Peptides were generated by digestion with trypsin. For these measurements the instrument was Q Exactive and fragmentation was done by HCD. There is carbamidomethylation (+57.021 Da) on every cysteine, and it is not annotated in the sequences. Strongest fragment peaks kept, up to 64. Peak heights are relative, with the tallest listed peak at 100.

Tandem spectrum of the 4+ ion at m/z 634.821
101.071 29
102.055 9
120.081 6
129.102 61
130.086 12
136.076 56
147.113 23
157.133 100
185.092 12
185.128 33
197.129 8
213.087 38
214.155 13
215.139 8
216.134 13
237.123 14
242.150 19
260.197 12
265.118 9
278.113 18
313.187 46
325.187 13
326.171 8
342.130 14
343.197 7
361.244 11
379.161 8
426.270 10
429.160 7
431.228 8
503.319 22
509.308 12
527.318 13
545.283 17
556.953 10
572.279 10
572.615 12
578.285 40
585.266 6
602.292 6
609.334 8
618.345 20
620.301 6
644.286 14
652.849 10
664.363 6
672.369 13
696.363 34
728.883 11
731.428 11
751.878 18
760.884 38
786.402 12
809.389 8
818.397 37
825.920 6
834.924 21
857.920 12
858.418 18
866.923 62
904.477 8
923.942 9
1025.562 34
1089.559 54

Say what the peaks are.
Imm-Q: 101.071
Imm-E: 102.055
y1-H2O: 129.102
y1-NH3: 130.086
Imm-Y: 136.076
y1: 147.113
a2: 157.133
int PD-CO: 185.092
b2: 185.128
int LT-H2O: 197.129
int PD: 213.087
int IQ-CO: 214.155
int LT: 215.139
int SK: 216.134
int TY-CO: 237.123
int IQ: 242.150
y2: 260.197
int TY: 265.118
int YN: 278.113
b3: 313.187
int QLT-H2O: 325.187
int PDE: 342.130
int QLT: 343.197
y3: 361.244
int TYN: 379.161
b4: 426.270
int PDES: 429.160
y5: 503.319
b5-H2O: 509.308
b5: 527.318
y10++: 545.283
y16+++: 578.285
y11++: 609.334
y6: 618.345
int PDESSK: 644.286
y12++: 652.849
y13-CH4SO++: 664.363
b6-H2O: 672.369
y13++: 696.363
y14-CH4SO++: 728.883
y7: 731.428
y14-H2O++: 751.878
y14++: 760.884
y15-CH4SO++: 786.402
y15-H2O++: 809.389
y15++: 818.397
y16-CH4SO++: 834.924
y16-H2O++: 857.920
y16-NH3++: 858.418
y16++: 866.923
y17++: 923.942
y10-CH4SO: 1025.562
y10: 1089.559

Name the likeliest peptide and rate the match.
{"AIQLTYNPDESSKPNM(+15.99)IDAATLK": 0.99}